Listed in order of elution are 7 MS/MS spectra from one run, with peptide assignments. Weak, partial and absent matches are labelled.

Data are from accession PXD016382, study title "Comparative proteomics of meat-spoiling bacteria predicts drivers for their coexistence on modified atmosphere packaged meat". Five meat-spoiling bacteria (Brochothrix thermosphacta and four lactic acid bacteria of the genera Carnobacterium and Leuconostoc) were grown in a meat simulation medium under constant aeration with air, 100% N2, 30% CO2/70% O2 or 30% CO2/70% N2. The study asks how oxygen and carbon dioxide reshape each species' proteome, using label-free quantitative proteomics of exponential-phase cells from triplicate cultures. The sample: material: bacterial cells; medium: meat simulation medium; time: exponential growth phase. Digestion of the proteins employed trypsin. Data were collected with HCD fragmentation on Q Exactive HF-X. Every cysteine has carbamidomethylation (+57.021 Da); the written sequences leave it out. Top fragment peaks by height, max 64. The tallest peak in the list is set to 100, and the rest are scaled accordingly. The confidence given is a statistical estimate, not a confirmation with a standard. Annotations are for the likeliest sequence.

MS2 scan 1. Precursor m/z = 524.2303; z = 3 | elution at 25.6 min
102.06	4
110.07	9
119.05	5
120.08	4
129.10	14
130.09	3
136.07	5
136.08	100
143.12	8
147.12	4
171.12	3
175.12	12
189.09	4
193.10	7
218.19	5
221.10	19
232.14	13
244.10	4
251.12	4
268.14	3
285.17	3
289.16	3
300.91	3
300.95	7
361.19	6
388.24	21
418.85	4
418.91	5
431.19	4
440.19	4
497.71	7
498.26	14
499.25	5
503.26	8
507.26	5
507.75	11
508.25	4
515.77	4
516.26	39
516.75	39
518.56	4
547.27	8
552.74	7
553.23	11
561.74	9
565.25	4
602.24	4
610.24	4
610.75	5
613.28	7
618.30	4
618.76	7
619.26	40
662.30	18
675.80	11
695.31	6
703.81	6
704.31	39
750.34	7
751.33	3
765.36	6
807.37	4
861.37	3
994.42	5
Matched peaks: 136.08 is immonium Y, 619.26 is y10++, 704.31 is y12++, 221.10 is b2, 232.14 is y2, 175.12 is y1, 553.23 is y9-NH3++, 675.80 is y11++, 561.74 is y9++, 110.07 is immonium H, 143.12 is GI-CO internal, 750.34 is y6, 497.71 is y8++, 613.28 is y5, 552.74 is y9-H2O++, 193.10 is a2, 695.31 is y12-H2O++, 361.19 is y3, 994.42 is y8, 610.75 is y10-NH3++, 244.10 is DQ internal, 440.19 is y7++, 431.19 is y7-H2O++, 610.24 is y10-H2O++, 102.06 is immonium E, 171.12 is GI internal, 861.37 is y7-H2O
Leading candidate: YGIDQDEHN(+0.98)HEGR
Conf.: confident, 99%
Mass error: +15.7 ppm
Taxon: Brochothrix thermosphacta
Order taken from the database: N9-H10

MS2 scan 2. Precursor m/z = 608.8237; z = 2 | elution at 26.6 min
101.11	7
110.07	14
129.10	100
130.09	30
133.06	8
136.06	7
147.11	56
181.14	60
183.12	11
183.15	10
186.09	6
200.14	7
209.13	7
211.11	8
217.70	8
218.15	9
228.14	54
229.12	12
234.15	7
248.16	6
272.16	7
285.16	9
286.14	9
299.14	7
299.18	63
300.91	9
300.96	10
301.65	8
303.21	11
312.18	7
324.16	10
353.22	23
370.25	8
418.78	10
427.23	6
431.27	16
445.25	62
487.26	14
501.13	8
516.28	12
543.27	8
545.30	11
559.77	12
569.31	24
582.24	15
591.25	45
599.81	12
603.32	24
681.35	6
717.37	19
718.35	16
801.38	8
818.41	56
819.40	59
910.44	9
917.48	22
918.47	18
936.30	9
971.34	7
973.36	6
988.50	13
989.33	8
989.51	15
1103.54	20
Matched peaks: 129.10 is y1-H2O, 299.18 is b3, 445.25 is y4, 819.40 is y8, 147.11 is y1, 228.14 is b2, 130.09 is y1-NH3, 603.32 is y6, 1103.54 is y11, 918.47 is y9, 718.35 is y7, 989.51 is y10, 285.16 is NAV internal, 211.11 is b2-NH3, 543.27 is y11-H2O++, 299.14 is PNS internal, 234.15 is y2, 272.16 is AVT internal, 101.11 is immonium K, 200.14 is a2
Leading candidate: INAVTN(+0.98)SAPNSK
Conf.: probable, 95%
Mass error: +19.1 ppm
Taxon: Brochothrix thermosphacta
Order taken from the database: S7-A8, P9-N10

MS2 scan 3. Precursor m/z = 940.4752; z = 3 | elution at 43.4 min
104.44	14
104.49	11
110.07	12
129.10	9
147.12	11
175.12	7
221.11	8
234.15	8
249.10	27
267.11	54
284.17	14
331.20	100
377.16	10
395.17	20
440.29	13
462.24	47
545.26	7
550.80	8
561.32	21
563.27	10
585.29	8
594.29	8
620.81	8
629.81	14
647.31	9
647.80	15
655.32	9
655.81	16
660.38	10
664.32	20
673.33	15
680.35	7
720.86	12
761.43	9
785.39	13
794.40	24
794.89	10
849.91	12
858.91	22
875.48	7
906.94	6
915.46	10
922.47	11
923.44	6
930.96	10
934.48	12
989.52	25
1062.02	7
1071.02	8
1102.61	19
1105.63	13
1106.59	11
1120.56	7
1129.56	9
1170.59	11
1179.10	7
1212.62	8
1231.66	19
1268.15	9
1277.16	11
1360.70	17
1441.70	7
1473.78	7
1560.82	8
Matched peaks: 331.20 is y3, 267.11 is b2, 462.24 is y4, 249.10 is b2-H2O, 989.52 is y9, 858.91 is b16++, 561.32 is y5, 395.17 is b3, 664.32 is b13-H2O++, 1231.66 is y11, 1102.61 is y10, 1360.70 is y12, 673.33 is b13++, 629.81 is b12++, 785.39 is b15-H2O++, 720.86 is b14-H2O++, 849.91 is b16-H2O++, 934.48 is precursor-NH3+++, 110.07 is immonium H, 147.12 is y1, 1170.59 is b22-NH3++, 660.38 is y6, 915.46 is b17++, 563.27 is b5-H2O, 377.16 is b3-H2O, 129.10 is y1-H2O, 1129.56 is b21++, 1268.15 is y24-NH3++, 761.43 is y7, 1212.62 is y23++, 1560.82 is y14, 620.81 is b12-H2O++, 234.15 is y2, 1071.02 is b20-H2O++, 594.29 is b11++, 585.29 is b11-H2O++, 875.48 is y8, 1179.10 is b22++, 680.35 is b6, 1120.56 is b21-H2O++, 1441.70 is b14-NH3, 1473.78 is y13, 906.94 is b17-NH3++
Leading candidate: EHQSVVQHANGASLEEINNTVVMPSK selected as M+1
Conf.: confident, 99%
Taxon: Brochothrix thermosphacta
Order taken from the database: E1-H2, S4-V6, Q7-G11

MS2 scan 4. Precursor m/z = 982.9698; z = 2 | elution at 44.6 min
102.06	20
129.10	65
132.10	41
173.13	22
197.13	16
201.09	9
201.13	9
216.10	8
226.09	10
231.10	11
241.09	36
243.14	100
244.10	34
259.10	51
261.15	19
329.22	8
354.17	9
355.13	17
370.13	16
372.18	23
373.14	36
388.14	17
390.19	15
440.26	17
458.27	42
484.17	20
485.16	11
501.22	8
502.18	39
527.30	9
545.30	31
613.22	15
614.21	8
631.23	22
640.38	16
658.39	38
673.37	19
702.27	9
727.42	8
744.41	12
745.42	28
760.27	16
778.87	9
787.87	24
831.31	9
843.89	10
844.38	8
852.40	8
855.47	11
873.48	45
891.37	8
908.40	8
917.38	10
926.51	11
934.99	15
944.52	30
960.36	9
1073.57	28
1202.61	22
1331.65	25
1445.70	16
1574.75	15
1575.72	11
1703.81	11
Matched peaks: 243.14 is y2-H2O, 259.10 is EE internal, 873.48 is b9, 458.27 is b4, 132.10 is y1, 502.18 is EEEN internal, 658.39 is b6, 241.09 is EE-H2O internal, 373.14 is EEN internal, 244.10 is EN internal, 545.30 is b5, 944.52 is b10, 1073.57 is b11, 745.42 is b7, 1331.65 is b13, 787.87 is b15++, 372.18 is y3-H2O, 1202.61 is b12, 173.13 is a2, 102.06 is immonium E, 261.15 is y2, 388.14 is EEE internal, 440.26 is b4-H2O, 355.13 is EEN-H2O internal, 640.38 is b6-H2O, 370.13 is EEE-H2O internal, 1445.70 is b14, 1574.75 is b15, 390.19 is y3, 231.10 is EE-CO internal, 855.47 is b9-H2O, 926.51 is b10-H2O, 226.09 is EN-H2O internal, 778.87 is b15-H2O++, 527.30 is b5-H2O, 201.13 is b2, 201.09 is AE internal, 216.10 is SGA internal, 908.40 is b17-NH3++, 852.40 is b16++, 501.22 is y4-H2O, 891.37 is y7, 329.22 is b3
Leading candidate: SLKESLSGAAEEENEEEL selected as M+1
Conf.: confident, 99%
Taxon: Brochothrix thermosphacta
Order taken from the database: S1-L2, G8-A9

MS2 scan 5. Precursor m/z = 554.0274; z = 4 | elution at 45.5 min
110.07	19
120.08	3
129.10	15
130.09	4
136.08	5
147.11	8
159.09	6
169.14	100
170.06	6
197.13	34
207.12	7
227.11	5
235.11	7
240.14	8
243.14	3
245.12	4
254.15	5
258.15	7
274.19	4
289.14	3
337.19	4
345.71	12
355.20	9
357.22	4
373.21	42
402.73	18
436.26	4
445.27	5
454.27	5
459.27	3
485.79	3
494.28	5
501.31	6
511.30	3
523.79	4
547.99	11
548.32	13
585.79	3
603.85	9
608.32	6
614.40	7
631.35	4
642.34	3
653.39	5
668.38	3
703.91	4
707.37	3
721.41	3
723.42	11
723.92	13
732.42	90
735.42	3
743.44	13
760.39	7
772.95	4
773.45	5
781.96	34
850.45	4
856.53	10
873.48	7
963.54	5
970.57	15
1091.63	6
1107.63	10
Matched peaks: 110.07 is immonium H, 159.09 is immonium W, 445.27 is y3, 120.08 is immonium F, 642.34 is y11++, 585.79 is y10++
Leading candidate: WFLSEHEINVNGEPDNRR selected as M+1
Conf.: unlikely, 30%

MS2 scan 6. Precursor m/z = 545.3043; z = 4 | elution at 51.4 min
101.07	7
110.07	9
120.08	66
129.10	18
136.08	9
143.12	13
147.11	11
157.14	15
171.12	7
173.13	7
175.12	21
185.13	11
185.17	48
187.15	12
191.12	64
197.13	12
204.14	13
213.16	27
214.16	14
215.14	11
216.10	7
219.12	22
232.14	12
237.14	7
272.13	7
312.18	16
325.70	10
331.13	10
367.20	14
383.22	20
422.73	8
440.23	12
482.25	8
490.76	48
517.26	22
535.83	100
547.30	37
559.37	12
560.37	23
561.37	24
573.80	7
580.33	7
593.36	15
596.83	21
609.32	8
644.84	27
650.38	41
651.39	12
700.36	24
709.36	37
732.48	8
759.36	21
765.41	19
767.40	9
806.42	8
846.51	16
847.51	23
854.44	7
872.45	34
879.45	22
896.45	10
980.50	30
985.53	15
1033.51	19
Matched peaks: 490.76 is y9++, 650.38 is y6, 547.30 is y10++, 872.45 is b8, 980.50 is y9, 879.45 is y8, 596.83 is y11++, 175.12 is y1, 759.36 is b7, 383.22 is y3, 765.41 is y7, 312.18 is y2, 985.53 is b9, 593.36 is y5, 440.23 is y8++, 325.70 is y6++, 331.13 is TND internal, 110.07 is immonium H, 854.44 is b8-H2O
Leading candidate: LDKDTEGLLVITNDGPLAHR selected as M+1
Conf.: confident, 99%
Taxon: Brochothrix thermosphacta
Order taken from the database: L1-G7, P16-L17

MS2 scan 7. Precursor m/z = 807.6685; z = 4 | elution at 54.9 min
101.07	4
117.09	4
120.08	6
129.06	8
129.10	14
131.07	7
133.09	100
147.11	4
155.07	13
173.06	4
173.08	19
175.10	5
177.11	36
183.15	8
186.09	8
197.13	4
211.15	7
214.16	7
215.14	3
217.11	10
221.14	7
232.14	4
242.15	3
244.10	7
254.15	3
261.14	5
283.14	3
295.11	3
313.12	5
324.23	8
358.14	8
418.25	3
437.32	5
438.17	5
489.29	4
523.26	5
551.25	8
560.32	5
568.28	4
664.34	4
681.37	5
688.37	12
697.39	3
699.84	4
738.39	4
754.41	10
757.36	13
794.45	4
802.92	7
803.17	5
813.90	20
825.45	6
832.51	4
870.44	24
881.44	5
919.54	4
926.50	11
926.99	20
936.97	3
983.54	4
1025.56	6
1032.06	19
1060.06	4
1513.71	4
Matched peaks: none
Leading candidate: unassigned